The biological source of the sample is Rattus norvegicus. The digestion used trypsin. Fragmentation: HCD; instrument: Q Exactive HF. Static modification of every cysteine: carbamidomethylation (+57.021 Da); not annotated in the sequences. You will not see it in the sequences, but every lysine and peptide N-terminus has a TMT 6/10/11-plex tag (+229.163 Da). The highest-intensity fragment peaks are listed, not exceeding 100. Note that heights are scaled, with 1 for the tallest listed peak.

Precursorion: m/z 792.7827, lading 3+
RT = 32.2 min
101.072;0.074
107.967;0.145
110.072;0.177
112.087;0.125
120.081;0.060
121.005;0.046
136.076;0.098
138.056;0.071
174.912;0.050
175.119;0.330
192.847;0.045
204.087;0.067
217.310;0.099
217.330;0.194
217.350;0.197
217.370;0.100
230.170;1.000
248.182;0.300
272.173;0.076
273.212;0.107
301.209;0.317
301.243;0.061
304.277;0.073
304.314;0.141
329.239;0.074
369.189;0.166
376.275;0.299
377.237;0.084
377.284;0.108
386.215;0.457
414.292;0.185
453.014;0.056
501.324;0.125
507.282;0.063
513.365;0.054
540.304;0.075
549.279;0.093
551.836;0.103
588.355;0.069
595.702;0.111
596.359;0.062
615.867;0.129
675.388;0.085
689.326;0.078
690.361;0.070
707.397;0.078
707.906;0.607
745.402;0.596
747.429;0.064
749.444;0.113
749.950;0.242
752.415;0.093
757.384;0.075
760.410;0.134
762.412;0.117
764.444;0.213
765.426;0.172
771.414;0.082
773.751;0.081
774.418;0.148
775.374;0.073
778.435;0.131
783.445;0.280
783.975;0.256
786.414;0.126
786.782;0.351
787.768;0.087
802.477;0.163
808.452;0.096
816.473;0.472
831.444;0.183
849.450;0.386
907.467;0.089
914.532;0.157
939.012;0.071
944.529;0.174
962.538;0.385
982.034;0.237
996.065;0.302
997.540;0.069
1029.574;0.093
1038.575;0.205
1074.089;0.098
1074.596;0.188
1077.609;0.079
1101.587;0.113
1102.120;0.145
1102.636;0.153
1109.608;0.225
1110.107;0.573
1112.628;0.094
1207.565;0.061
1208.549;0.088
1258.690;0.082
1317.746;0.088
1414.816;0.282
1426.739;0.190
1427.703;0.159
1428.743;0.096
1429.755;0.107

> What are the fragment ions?
immonium Q 101.072
immonium R-NH3 112.087
immonium Y 136.076
y1 175.119
cleaved tag 230.170
a1 273.212
b1 301.209
y4-NH3 369.189
y4 386.215
b2 414.292
b3 501.324
y5 549.279
y8(2+) 551.836
b4 588.355
y9(2+) 615.867
b5 675.388
y11(2+) 707.906
y7 745.402
b6 762.412
y12(2+) 764.444
parent-H2O(3+) 786.782
b12(2+) 816.473
b7-H2O 831.444
b7 849.450
b14(2+) 914.532
b8-H2O 944.529
b8 962.538
y17(2+) 982.034
b15(2+) 996.065
y18-H2O(2+) 1029.574
y18(2+) 1038.575
y10 1317.746
y11 1414.816

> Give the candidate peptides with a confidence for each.
ALSSSSSLPSQKPVYPGGR (near certain)

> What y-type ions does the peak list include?
y1, y4, y5, y7, y8, y9, y10, y11, y12, y17 and y18.

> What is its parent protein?
Zinc finger protein 619 like 1 (Zfp619l1, A0A8I5Y542), residues 231 to 249.

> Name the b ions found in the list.
b1, b2, b3, b4, b5, b6, b7, b8, b12, b14 and b15.